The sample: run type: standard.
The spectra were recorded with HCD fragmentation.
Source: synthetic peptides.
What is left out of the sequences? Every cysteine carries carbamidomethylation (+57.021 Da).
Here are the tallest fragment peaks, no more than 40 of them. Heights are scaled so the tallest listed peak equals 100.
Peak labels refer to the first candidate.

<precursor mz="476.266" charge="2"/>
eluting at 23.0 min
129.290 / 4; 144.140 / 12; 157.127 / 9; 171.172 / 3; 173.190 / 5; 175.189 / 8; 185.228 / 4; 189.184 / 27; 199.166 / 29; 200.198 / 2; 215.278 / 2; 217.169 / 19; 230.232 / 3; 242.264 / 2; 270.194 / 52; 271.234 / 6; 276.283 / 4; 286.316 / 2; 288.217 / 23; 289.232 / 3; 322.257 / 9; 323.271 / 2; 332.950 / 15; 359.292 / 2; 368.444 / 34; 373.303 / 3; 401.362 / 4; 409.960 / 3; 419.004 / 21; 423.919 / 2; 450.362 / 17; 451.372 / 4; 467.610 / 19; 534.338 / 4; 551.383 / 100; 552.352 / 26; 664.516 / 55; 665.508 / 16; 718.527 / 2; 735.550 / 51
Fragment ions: no ion series assigned
Leading candidate: DTAITKFR
Confidence: 60%
Observed mass: 950.517 Da